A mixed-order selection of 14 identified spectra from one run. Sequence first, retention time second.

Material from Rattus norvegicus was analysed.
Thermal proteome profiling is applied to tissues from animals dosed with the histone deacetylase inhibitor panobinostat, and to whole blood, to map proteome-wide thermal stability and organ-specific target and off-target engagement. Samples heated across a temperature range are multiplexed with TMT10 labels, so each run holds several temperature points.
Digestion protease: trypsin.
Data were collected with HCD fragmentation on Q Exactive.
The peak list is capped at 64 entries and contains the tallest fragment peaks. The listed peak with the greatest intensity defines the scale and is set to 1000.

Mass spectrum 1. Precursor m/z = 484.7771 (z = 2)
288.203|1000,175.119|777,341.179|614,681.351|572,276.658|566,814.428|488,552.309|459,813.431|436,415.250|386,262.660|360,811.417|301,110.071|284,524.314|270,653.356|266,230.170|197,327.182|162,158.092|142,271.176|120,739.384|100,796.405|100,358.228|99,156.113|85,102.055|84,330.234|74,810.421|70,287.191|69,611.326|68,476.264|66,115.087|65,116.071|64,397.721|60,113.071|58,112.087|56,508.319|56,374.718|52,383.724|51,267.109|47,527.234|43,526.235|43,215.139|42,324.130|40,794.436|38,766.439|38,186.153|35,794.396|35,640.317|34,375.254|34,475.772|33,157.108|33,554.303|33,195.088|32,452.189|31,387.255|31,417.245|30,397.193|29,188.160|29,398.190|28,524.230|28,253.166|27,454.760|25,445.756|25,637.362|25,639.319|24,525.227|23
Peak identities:
mz,ion
175.119,y1
288.203,y2
417.245,y3
554.303,y4
611.326,y5
287.191,b1
358.228,b2
415.250,b3
552.309,b4
276.658,b4^2
681.351,b5
341.179,b5^2
794.436,b6
397.721,b6^2
157.108,y1-H2O
158.092,y1-NH3
271.176,y2-NH3
330.234,a2
387.255,a3
524.314,a4
653.356,a5
766.439,a6
475.772,precursor-H2O^2
476.264,precursor-NH3^2
195.088,int. GH
267.109,int. HE
324.130,int. GHE
102.055,immonium E
110.071,immonium H
112.087,immonium R-NH3
230.170,tag ion
ID: (tmt)-GAGHEIR
Conf.: confident, 99%
Eluted at 14.5 min

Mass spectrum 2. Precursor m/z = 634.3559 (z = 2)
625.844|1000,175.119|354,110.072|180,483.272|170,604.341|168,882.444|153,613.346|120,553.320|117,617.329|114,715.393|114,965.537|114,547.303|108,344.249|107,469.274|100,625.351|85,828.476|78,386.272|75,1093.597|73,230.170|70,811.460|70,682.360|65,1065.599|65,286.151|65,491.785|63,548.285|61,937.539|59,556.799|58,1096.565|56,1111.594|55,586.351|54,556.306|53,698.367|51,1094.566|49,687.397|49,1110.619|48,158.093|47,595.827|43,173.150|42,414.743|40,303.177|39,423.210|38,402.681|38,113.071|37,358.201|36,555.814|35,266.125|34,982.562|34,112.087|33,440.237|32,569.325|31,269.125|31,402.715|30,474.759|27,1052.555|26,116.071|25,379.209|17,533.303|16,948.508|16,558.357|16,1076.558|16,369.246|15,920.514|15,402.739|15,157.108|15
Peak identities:
mz,ion
175.119,y1
303.177,y2
440.237,y3
553.320,y4
682.360,y5
882.444,y7
386.272,b1
586.351,b3
715.393,b4
358.201,b4^2
828.476,b5
414.743,b5^2
965.537,b6
483.272,b6^2
1093.597,b7
547.303,b7^2
157.108,y1-H2O
158.093,y1-NH3
286.151,y2-NH3
423.210,y3-NH3
569.325,b3-NH3
698.367,b4-NH3
948.508,b6-NH3
474.759,b6-NH3^2
558.357,a3
687.397,a4
937.539,a6
1065.599,a7
625.351,precursor-H2O^2
625.844,precursor-NH3^2
266.125,int. HQ
379.209,int. LHQ
110.072,immonium H
112.087,immonium R-NH3
230.170,tag ion
ID: (tmt)-RAEELHQR
Conf.: confident, 99%
Eluted at 13.7 min

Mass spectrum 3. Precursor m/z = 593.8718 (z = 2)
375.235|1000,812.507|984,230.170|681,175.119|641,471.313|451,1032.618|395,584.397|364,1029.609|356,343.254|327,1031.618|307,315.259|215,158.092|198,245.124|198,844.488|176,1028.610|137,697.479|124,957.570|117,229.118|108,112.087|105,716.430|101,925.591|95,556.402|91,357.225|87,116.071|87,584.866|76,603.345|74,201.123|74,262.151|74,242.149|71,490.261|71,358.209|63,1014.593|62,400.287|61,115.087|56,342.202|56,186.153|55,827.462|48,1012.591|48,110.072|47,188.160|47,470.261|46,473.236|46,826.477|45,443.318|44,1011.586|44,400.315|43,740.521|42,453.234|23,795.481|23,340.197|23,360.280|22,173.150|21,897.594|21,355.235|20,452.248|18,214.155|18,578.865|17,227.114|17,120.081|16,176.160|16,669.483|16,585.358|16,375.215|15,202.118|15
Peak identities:
mz,ion
175.119,y1
262.151,y2
375.235,y3
490.261,y4
603.345,y5
716.430,y6
844.488,y7
343.254,b1
471.313,b2
584.397,b3
697.479,b4
812.507,b5
925.591,b6
158.092,y1-NH3
245.124,y2-NH3
357.225,y3-H2O
358.209,y3-NH3
473.236,y4-NH3
826.477,y7-H2O
827.462,y7-NH3
795.481,b5-NH3
315.259,a1
443.318,a2
556.402,a3
669.483,a4
897.594,a6
584.866,precursor-H2O^2
585.358,precursor-NH3^2
201.123,int. LS
214.155,int. QL-CO
229.118,int. LD
242.149,int. QL
342.202,int. LLD
355.235,int. QLL
470.261,int. QLLD
112.087,immonium R-NH3
230.170,tag ion
ID: (tmt)-LQLLDLSR
Conf.: confident, 99%
Eluted at 57.5 min

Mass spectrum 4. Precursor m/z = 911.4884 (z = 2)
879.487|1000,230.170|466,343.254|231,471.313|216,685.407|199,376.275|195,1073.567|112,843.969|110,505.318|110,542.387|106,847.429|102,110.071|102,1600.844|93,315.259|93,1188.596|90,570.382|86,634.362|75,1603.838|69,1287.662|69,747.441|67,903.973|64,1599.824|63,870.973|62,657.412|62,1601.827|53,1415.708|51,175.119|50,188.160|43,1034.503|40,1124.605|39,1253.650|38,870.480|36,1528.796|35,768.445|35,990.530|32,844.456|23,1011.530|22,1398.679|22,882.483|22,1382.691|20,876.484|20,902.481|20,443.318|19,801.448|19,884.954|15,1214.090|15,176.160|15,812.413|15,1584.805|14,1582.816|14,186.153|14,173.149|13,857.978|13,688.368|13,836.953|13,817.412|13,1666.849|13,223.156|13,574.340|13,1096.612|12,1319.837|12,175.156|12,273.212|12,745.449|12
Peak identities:
mz,ion
376.275,y1
505.318,y2
634.362,y3
747.441,y4
876.484,y5
990.530,y6
343.254,b1
471.313,b2
570.382,b3
685.407,b4
1073.567,y7-CH4SO
1188.596,y8-CH4SO
1287.662,y9-CH4SO
768.445,b5-CH4SO
882.483,b6-CH4SO
1011.530,b7-CH4SO
1253.650,b9-CH4SO
1382.691,b10-CH4SO
315.259,a1
443.318,a2
542.387,a3
657.412,a4
879.487,precursor-CH4SO^2
902.481,precursor-H2O^2
230.170,tag ion
ID: (tmt)-LQVDM(ox)NELEEK(tmt)
Conf.: confident, 99%
Eluted at 42.8 min

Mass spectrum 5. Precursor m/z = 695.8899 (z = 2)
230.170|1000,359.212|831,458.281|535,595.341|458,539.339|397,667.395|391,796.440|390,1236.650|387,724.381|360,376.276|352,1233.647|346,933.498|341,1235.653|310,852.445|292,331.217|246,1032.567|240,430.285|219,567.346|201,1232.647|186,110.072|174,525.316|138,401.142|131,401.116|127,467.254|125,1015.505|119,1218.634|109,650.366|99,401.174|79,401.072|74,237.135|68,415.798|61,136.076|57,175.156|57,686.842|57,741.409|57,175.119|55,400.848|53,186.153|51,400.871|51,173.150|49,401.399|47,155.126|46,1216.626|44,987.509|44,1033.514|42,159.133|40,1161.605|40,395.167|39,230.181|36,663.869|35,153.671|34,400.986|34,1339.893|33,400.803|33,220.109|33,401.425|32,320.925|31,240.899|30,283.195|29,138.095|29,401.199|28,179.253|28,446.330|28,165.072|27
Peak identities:
mz,ion
376.276,y1
539.339,y2
667.395,y3
796.440,y4
933.498,y5
467.254,y5^2
1032.567,y6
359.212,b1
458.281,b2
595.341,b3
724.381,b4
852.445,b5
1015.505,b6
650.366,y3-NH3
331.217,a1
430.285,a2
567.346,a3
987.509,a6
237.135,int. VH
395.167,int. HEQ
110.072,immonium H
136.076,immonium Y
230.170,tag ion
ID: (tmt)-EVHEQYK(tmt)
Conf.: confident, 99%
Eluted at 21.5 min

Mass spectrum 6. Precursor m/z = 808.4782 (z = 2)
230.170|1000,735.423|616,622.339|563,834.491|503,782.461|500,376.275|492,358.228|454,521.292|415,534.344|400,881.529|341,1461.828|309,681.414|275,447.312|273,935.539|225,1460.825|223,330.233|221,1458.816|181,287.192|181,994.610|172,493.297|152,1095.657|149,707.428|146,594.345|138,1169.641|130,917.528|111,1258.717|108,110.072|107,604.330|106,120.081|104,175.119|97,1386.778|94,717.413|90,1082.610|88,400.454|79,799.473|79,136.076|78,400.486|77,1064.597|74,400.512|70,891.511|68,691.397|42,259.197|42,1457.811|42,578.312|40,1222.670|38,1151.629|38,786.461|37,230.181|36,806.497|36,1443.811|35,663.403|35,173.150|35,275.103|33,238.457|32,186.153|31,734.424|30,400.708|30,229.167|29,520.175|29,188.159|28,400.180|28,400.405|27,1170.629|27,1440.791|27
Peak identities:
mz,ion
376.275,y1
447.312,y2
534.344,y3
681.414,y4
782.461,y5
881.529,y6
994.610,y7
1095.657,y8
1258.717,y9
287.192,b1
358.228,b2
521.292,b3
622.339,b4
735.423,b5
834.491,b6
935.539,b7
1082.610,b8
1169.641,b9
663.403,y4-H2O
604.330,b4-H2O
717.413,b5-H2O
917.528,b7-H2O
1064.597,b8-H2O
1151.629,b9-H2O
1222.670,b10-H2O
259.197,a1
330.233,a2
493.297,a3
594.345,a4
707.428,a5
806.497,a6
799.473,precursor-H2O^2
120.081,immonium F
136.076,immonium Y
230.170,tag ion
ID: (tmt)-GAYTLVTFSAK(tmt)
Conf.: confident, 99%
Eluted at 53.6 min

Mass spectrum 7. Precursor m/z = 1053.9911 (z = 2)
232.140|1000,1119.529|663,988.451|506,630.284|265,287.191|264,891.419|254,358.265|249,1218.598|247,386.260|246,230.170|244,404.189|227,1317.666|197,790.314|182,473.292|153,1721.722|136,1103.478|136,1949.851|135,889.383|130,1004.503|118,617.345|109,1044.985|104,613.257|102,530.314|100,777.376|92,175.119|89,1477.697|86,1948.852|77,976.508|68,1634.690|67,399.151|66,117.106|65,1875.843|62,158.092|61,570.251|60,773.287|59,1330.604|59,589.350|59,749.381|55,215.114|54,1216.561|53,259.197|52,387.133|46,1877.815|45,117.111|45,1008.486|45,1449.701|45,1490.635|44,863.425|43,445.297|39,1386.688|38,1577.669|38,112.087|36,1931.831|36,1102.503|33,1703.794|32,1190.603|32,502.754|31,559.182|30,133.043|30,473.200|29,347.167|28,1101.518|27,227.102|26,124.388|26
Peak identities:
mz,ion
175.119,y1
232.140,y2
347.167,y3
404.189,y4
630.284,y6
790.314,y7
889.383,y8
988.451,y9
1103.478,y10
1216.561,y11
1330.604,y12
1490.635,y13
1577.669,y14
1634.690,y15
1721.722,y16
287.191,b1
386.260,b2
473.292,b3
530.314,b4
617.345,b5
777.376,b6
891.419,b7
1004.503,b8
1119.529,b9
1218.598,b10
1317.666,b11
1477.697,b12
1703.794,b14
1875.843,b16
158.092,y1-NH3
215.114,y2-NH3
613.257,y6-NH3
773.287,y7-NH3
1101.518,b9-H2O
1102.503,b9-NH3
259.197,a1
358.265,a2
445.297,a3
589.350,a5
749.381,a6
863.425,a7
976.508,a8
1190.603,a10
1449.701,a12
1044.985,precursor-H2O^2
227.102,int. PE
387.133,int. C(cam)PE
399.151,int. PEGD
112.087,immonium R-NH3
133.043,immonium C(cam)
230.170,tag ion
ID: (tmt)-GVSGSC(cam)NIDVVC(cam)PEGDGR
Conf.: confident, 99%
Eluted at 36.5 min

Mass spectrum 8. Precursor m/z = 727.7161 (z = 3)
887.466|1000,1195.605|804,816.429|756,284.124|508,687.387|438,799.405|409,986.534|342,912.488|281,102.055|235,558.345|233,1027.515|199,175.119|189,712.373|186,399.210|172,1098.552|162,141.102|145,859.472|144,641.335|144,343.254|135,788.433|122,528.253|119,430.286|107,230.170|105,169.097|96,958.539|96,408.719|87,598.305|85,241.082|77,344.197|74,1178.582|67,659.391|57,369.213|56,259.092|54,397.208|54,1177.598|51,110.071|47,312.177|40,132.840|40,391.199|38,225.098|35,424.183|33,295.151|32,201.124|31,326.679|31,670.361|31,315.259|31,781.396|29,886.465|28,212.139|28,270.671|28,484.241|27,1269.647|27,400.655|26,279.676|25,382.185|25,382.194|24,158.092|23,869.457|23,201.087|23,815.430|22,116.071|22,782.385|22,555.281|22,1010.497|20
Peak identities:
mz,ion
175.119,y1
312.177,y2
399.210,y3
528.253,y4
641.335,y5
712.373,y6
799.405,y7
912.488,y8
1027.515,y9
1098.552,y10
1195.605,y11
598.305,y11^2
343.254,b1
430.286,b2
558.345,b3
687.387,b4
816.429,b5
887.466,b6
986.534,b7
1269.647,b10
158.092,y1-NH3
295.151,y2-NH3
382.185,y3-NH3
781.396,y7-H2O
782.385,y7-NH3
391.199,y7-H2O^2
1010.497,y9-NH3
1177.598,y11-H2O
1178.582,y11-NH3
670.361,b4-NH3
869.457,b6-H2O
315.259,a1
659.391,a4
788.433,a5
859.472,a6
958.539,a7
141.102,int. PA-CO
169.097,int. PA
201.087,int. EA
201.124,int. LS
225.098,int. SH
241.082,int. EE-H2O
259.092,int. EE
284.124,int. PAD
397.208,int. EAVP
484.241,int. PADLS
102.055,immonium E
110.071,immonium H
230.170,tag ion
ID: (tmt)-LSQEEAVPADLSALESHR
Conf.: confident, 99%
Eluted at 47.9 min

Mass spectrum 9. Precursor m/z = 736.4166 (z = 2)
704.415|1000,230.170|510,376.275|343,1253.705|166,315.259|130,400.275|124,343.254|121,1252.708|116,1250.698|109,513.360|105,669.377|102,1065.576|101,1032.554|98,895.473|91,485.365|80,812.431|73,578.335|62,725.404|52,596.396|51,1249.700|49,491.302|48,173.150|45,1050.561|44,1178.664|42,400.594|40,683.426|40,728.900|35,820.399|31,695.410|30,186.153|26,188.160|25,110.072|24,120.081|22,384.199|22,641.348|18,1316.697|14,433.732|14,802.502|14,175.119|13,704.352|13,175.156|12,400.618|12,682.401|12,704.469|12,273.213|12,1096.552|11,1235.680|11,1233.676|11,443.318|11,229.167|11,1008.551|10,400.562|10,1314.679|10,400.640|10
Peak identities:
mz,ion
376.275,y1
491.302,y2
578.335,y3
725.404,y4
812.431,y5
343.254,b1
400.275,b2
513.360,b3
1096.552,b8
895.473,y6-CH4SO
1008.551,y7-CH4SO
1065.576,y8-CH4SO
596.396,b4-CH4SO
683.426,b5-CH4SO
1032.554,b8-CH4SO
315.259,a1
485.365,a3
704.415,precursor-CH4SO^2
120.081,immonium F
230.170,tag ion
ID: (tmt)-LGLM(ox)SFSDK(tmt)
Conf.: confident, 99%
Eluted at 49.3 min

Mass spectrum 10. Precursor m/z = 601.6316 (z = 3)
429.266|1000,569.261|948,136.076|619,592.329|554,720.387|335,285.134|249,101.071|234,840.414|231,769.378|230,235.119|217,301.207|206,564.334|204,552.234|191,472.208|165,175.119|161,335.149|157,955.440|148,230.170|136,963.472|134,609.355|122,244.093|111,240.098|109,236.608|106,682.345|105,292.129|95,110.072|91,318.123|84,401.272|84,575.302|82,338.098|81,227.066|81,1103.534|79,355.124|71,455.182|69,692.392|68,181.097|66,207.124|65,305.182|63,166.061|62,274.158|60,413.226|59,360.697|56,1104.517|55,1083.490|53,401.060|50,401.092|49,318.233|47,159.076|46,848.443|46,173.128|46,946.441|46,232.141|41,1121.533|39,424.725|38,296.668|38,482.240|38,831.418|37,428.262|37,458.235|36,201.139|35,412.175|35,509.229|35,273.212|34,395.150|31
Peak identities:
mz,ion
175.119,y1
335.149,y2
472.208,y3
236.608,y3^2
569.261,y4
285.134,y4^2
682.345,y5
769.378,y6
840.414,y7
955.440,y8
1083.490,y9
301.207,b1
429.266,b2
592.329,b3
720.387,b4
848.443,b5
963.472,b6
1121.533,b8
318.123,y2-NH3
455.182,y3-NH3
552.234,y4-NH3
575.302,b3-NH3
831.418,b5-NH3
946.441,b6-NH3
1103.534,b8-H2O
1104.517,b8-NH3
273.212,a1
401.272,a2
564.334,a3
692.392,a4
159.076,int. AS
207.124,int. PH-CO
235.119,int. PH
244.093,int. QD
292.129,int. QY
395.150,int. PHC(cam)
101.071,immonium Q
110.072,immonium H
136.076,immonium Y
230.170,tag ion
ID: (tmt)-AQYQQDASLPHC(cam)R
Conf.: confident, 99%
Eluted at 24.4 min

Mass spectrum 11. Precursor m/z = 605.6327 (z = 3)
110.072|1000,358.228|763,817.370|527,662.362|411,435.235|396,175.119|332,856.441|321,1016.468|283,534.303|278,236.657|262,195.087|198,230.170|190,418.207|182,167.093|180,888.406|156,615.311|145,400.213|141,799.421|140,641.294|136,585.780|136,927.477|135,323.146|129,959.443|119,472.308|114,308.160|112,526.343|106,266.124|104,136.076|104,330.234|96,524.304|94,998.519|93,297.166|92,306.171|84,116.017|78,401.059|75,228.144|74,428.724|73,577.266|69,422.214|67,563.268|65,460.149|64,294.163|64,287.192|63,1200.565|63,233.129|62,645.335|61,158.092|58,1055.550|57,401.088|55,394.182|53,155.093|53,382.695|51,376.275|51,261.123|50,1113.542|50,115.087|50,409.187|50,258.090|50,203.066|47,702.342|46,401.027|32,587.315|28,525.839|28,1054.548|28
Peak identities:
mz,ion
175.119,y1
435.235,y3
534.303,y4
662.362,y5
799.421,y6
400.213,y6^2
856.441,y7
428.724,y7^2
927.477,y8
998.519,y9
1113.542,y10
1200.565,y11
287.192,b1
358.228,b2
615.311,b4
702.342,b5
817.370,b6
888.406,b7
959.443,b8
1016.468,b9
577.266,b10^2
641.294,b11^2
158.092,y1-NH3
418.207,y3-NH3
645.335,y5-NH3
330.234,a2
587.315,a4
167.093,int. GH-CO
195.087,int. GH
203.066,int. SD
233.129,int. PY-CO
258.090,int. PC(cam)
261.123,int. PY
266.124,int. HQ
323.146,int. GHQ
394.182,int. AGHQ
422.214,int. GHQV
460.149,int. PC(cam)SD
110.072,immonium H
136.076,immonium Y
230.170,tag ion
ID: (tmt)-GAPC(cam)SDAAGHQVPYR
Conf.: confident, 99%
Eluted at 22.5 min

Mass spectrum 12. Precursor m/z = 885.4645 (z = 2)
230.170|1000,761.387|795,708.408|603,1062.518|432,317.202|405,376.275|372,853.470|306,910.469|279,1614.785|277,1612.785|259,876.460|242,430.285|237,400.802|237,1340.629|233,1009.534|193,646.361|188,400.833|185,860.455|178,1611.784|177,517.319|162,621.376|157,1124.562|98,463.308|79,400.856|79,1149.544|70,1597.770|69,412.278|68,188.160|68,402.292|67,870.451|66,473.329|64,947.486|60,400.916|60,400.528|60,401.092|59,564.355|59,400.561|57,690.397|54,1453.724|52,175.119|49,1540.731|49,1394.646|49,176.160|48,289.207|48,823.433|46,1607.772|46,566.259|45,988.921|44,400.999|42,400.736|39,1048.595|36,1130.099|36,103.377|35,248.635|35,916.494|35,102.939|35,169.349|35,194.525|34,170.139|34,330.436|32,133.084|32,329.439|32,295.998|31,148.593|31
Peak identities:
mz,ion
376.275,y1
463.308,y2
564.355,y3
621.376,y4
708.408,y5
823.433,y6
910.469,y7
1009.534,y8
1124.562,y9
1340.629,y11
1453.724,y12
317.202,b1
430.285,b2
517.319,b3
646.361,b4
761.387,b5
860.455,b6
947.486,b7
1062.518,b8
1149.544,b9
1394.646,b12
690.397,y5-H2O
412.278,b2-H2O
289.207,a1
402.292,a2
876.460,precursor-H2O^2
230.170,tag ion
ID: (tmt)-SLSEDVSDSGTSK(tmt)
Conf.: confident, 99%
Eluted at 31.9 min

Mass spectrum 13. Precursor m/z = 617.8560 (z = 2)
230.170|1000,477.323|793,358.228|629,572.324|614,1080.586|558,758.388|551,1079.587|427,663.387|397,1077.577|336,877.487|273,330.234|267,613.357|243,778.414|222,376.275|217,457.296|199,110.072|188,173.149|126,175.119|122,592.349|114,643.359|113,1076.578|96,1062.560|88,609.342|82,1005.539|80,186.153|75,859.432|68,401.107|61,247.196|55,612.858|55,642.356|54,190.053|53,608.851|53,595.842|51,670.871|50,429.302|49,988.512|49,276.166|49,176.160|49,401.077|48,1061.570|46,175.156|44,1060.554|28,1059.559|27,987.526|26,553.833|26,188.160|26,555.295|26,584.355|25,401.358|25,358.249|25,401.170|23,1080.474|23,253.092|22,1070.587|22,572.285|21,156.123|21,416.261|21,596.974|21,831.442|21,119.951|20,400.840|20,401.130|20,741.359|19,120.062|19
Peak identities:
mz,ion
376.275,y1
477.323,y2
592.349,y3
663.387,y4
778.414,y5
877.487,y6
358.228,b1
457.296,b2
572.324,b3
643.359,b4
758.388,b5
859.432,b6
555.295,b3-NH3
741.359,b5-NH3
330.234,a1
429.302,a2
831.442,a6
608.851,precursor-H2O^2
609.342,precursor-NH3^2
230.170,tag ion
ID: (tmt)-QVDADTK(tmt)
Conf.: confident, 99%
Eluted at 23.0 min

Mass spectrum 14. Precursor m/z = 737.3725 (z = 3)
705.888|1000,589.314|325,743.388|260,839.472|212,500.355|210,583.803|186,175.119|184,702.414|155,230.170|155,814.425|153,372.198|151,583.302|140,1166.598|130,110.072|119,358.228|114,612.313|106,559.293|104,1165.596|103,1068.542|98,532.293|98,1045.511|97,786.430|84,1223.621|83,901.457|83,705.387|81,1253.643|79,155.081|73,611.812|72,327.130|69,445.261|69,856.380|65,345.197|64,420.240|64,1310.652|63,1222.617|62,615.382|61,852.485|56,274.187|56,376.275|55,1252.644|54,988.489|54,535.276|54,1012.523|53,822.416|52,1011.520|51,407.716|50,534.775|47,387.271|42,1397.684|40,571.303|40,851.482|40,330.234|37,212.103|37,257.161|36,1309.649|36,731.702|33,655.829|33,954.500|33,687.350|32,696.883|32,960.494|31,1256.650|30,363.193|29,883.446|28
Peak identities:
mz,ion
175.119,y1
274.187,y2
387.271,y3
500.355,y4
615.382,y5
702.414,y6
839.472,y7
420.240,y7^2
954.500,y8
1011.520,y9
1068.542,y10
534.775,y10^2
1165.596,y11
583.302,y11^2
1222.617,y12
611.812,y12^2
1309.649,y13
358.228,b1
445.261,b2
532.293,b3
589.314,b4
743.388,b6
814.425,b7
901.457,b8
988.489,b9
1045.511,b10
257.161,y2-NH3
571.303,b4-H2O
883.446,b8-H2O
330.234,a1
786.430,a7
960.494,a9
731.702,precursor-NH3^3
155.081,int. GP
212.103,int. GPG
327.130,int. PGGD
110.072,immonium H
230.170,tag ion
535.276,y10^2 13C
583.803,y11^2 13C
612.313,y12^2 13C
1012.523,y9 13C
1166.598,y11 13C
1223.621,y12 13C
ID: (tmt)-QSSGPGASSGPGGDHSDLIVR
Conf.: confident, 99%
Eluted at 29.1 min